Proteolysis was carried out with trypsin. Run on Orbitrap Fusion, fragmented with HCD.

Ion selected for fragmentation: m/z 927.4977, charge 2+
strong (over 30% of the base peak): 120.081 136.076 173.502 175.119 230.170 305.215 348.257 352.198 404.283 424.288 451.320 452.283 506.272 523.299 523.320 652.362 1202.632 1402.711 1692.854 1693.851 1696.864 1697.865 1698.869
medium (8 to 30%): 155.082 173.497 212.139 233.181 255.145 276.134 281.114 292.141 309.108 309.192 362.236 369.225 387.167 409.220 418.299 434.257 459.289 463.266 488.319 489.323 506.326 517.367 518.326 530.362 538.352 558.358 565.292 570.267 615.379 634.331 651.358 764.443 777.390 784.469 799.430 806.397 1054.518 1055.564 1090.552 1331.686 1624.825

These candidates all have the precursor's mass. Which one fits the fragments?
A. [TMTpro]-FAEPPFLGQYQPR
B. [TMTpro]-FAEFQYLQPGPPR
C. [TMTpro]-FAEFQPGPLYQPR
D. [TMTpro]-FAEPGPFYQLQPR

B, peptide [TMTpro]-FAEFQYLQPGPPR.

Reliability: very strong
Annotation:
- F immonium, 120.081
- Y immonium, 136.076
- internal PG, 155.082
- y1, 175.119
- y2-NH3, 255.145
- internal FQ, 276.134
- tag ion, 305.215
- y3-NH3, 352.198
- y3, 369.225
- y4-NH3, 409.220
- a1, 424.288
- b1, 452.283
- y5-NH3, 506.272
- y5, 523.299
- b2, 523.320
- y6-NH3, 634.331
- y6, 651.358
- b3, 652.362
- y7, 764.443
- b4, 799.430
- y9, 1055.564
- b6, 1090.552
- y10, 1202.632
- b8, 1331.686
- y12, 1402.711